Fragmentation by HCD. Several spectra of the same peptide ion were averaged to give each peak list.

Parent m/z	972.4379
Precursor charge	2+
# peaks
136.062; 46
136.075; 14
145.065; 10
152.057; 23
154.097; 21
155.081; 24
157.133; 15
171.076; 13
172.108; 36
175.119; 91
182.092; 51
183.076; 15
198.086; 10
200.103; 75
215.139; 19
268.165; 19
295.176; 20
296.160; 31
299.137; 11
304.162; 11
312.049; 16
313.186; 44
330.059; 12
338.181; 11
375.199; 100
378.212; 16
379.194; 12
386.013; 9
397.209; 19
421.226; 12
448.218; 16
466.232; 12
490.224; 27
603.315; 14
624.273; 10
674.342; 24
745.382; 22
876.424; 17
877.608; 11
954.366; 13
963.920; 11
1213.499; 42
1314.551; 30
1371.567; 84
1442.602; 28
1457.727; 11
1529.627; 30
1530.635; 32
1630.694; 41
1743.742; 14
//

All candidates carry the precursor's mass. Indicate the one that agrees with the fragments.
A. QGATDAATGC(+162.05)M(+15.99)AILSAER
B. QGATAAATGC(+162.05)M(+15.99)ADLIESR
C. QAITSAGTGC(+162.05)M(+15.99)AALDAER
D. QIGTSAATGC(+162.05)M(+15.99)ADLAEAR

Which one? C, QAITSAGTGC(+162.05)M(+15.99)AALDAER. Matched fragment ions of the b and y series: 3 for A, 1 for B, 10 for C and 4 for D.

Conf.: 99%
Peak annotations:
172.108 → a2
175.119 → y1
182.092 → b2-H2O
183.076 → b2-NH3
200.103 → b2
215.139 → internal IT
295.176 → b3-H2O
296.160 → b3-NH3
304.162 → y2
313.186 → b3
375.199 → y3
397.209 → b4-NH3
490.224 → y4
603.315 → y5
674.342 → y6
745.382 → y7
963.920 → p-NH3^2
1530.635 → y14